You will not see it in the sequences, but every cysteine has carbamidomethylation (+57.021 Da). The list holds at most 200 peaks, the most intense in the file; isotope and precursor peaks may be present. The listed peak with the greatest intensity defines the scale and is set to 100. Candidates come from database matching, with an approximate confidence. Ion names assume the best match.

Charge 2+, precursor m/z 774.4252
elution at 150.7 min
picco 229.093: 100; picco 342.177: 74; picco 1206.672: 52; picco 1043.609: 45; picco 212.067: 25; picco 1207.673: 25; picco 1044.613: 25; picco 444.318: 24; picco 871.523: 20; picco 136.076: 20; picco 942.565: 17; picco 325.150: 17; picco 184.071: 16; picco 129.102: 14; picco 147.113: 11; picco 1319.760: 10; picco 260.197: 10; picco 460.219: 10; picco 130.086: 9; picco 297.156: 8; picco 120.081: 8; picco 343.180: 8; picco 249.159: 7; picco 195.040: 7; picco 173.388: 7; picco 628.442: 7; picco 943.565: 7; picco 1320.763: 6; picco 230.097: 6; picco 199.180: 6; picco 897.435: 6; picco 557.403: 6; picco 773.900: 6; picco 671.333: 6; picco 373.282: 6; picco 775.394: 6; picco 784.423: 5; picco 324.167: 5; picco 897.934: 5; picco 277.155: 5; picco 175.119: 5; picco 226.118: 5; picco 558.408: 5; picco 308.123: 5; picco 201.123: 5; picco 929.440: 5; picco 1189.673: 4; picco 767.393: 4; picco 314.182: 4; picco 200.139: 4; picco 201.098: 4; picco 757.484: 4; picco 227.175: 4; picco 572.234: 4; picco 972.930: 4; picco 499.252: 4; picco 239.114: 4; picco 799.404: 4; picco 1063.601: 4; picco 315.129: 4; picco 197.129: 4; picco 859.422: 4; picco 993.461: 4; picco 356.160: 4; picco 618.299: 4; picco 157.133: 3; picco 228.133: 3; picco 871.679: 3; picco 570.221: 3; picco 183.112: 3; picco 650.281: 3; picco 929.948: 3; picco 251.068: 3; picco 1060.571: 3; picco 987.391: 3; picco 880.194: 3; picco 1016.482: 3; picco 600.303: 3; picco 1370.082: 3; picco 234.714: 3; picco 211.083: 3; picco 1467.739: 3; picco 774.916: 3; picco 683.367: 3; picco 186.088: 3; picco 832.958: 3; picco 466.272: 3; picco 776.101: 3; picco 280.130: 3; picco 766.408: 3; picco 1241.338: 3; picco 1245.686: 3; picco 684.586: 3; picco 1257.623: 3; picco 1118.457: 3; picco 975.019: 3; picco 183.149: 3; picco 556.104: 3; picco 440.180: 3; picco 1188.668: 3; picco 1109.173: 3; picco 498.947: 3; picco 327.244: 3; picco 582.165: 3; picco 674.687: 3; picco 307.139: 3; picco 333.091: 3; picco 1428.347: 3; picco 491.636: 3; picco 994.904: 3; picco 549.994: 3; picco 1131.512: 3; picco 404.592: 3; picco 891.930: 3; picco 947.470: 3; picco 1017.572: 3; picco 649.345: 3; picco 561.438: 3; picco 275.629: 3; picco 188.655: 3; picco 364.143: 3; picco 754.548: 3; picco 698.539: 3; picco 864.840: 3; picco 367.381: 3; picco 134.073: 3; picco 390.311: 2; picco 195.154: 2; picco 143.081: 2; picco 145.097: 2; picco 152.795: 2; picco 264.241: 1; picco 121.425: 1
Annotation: y1 +K (147.113), y2 +L (260.197), y3 +L (373.282), y4 +A (444.318), y5 +I (557.403), y6 +A (628.442), y7 +E (757.484), y8 +N (871.523), y9 +A (942.565), y10 +T (1043.609), y11 +Y (1206.672), y12 +L (1319.760), b2 +NN (229.093), b3 +L (342.177), y1-H2O (129.102), y1-NH3 (130.086), y11-H2O (1188.668), b2-H2O (211.083), b2-NH3 (212.067), b3-H2O (324.167), b3-NH3 (325.150), a2 (201.098), a3 (314.182), int. AN (186.088), int. LL-CO (199.180), int. NL-CO (200.139), int. LL (227.175), int. NL (228.133), int. LY-CO (249.159), int. LY (277.155), int. ANE (315.129), imm. Y (136.076), b2 13C (230.097), b3 13C (343.180), y9 13C (943.565), y10 13C (1044.613), y11 13C (1207.673), y12 13C (1320.763)
Best candidate: NNLYTANEAIALLK
Chance of being right: 99%
Modifications: none
Calculated mass: 1546.8355 Da
Explained intensity: 63%
Backbone bonds with an ion: 12 of 13
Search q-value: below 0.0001
Neutral mass: 1546.836 Da
Order not fixed by the main ion series: none

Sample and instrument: Recorded for this sample: organism: human gut microbiota; material: fecal microbes (stool). Digestion protease: trypsin. For these measurements the instrument was Orbitrap Fusion and fragmentation was done by HCD.